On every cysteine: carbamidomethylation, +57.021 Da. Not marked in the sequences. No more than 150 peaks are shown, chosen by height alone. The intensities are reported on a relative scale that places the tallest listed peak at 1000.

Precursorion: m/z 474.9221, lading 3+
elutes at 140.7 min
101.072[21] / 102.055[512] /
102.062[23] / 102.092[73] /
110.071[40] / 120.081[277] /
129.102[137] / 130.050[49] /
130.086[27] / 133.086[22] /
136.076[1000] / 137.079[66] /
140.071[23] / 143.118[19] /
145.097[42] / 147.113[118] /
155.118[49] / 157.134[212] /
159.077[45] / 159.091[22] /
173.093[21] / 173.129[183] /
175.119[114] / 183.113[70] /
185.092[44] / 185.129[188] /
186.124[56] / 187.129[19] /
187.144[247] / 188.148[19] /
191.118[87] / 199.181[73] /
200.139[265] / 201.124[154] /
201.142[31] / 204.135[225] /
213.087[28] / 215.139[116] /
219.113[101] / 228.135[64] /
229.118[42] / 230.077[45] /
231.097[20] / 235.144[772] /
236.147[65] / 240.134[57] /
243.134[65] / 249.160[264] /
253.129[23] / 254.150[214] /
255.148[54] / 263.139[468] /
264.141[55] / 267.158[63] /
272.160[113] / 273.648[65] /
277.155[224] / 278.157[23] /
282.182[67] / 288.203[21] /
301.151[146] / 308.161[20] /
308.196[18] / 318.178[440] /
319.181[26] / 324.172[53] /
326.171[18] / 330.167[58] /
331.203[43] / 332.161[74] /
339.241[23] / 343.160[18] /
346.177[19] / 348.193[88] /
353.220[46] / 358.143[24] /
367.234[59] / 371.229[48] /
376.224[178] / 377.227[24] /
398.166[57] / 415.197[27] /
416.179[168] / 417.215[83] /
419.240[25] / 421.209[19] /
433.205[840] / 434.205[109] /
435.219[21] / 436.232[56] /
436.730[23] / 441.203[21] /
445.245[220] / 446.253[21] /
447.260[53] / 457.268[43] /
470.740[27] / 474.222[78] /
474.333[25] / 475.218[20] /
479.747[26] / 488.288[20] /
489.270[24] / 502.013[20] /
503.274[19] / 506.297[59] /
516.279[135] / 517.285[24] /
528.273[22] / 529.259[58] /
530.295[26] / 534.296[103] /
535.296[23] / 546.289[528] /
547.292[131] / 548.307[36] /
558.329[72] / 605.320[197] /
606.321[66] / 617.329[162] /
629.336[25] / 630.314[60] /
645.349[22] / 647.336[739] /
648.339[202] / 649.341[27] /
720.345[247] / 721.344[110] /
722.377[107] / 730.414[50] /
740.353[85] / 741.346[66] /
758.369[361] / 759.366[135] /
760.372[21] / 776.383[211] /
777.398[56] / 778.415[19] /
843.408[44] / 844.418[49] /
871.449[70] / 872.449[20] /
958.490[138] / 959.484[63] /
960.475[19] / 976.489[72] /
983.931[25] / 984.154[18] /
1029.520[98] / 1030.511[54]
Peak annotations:
136.076 → imm. Y
433.205 → y4
235.144 → a2
647.336 → y6
546.289 → y5
102.055 → imm. E
263.139 → b2
318.178 → y3
758.369 → y7-H2O
249.160 → int. YL-CO
187.144 → int. TL-CO
204.135 → y2
277.155 → int. YL
254.150 → int. LAS-H2O
157.134 → int. LA-CO
776.383 → y7
648.339 → y6 13C
185.129 → int. LA
173.129 → int. SL-CO
376.224 → b3
416.179 → y4-NH3
201.124 → int. SL
301.151 → y3-NH3
958.490 → y9-H2O
129.102 → y1-H2O
759.366 → y7-H2O 13C
516.279 → b5-H2O
547.292 → y5 13C
147.113 → y1
215.139 → int. TL
272.160 → int. LAS
434.205 → y4 13C
534.296 → b5
1029.520 → y10-H2O
348.193 → int. YLA
976.489 → y9
871.449 → y8-H2O
183.113 → int. SL-H2O
137.079 → imm. Y 13C
273.648 → y5++
236.147 → a2 13C
243.134 → int. LE
630.314 → y6-NH3
506.297 → a5
529.259 → y5-NH3
330.167 → int. SLE
436.232 → y8-H2O++
186.124 → y2-H2O
264.141 → b2 13C
1030.511 → y10-NH3
447.260 → b4
324.172 → y6++
159.077 → int. AS
230.077 → int. DN
457.268 → int. LETL
229.118 → int. LD
213.087 → int. ET-H2O
130.086 → y1-NH3
649.341 → y6 13C2
415.197 → y4-H2O
319.181 → y3 13C
479.747 → y9-H2O++
377.227 → b3 13C
517.285 → b5-H2O 13C
278.157 → int. YL 13C
436.730 → y8-H2O++ 13C
535.296 → b5 13C
528.273 → y5-H2O
760.372 → y7-H2O 13C2
231.097 → int. ET
872.449 → y8-H2O 13C
187.129 → y2-H2O 13C
188.148 → int. TL-CO 13C
343.160 → int. LDN
Match: VYLASLETLDNGK
ID confidence: high, 99%
Molecular formula: C63H103N15O22
Precursor neutral mass: 1421.744 Da

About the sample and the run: Sample species: Homo sapiens. Proteolysis was carried out with trypsin. Fragmentation: HCD.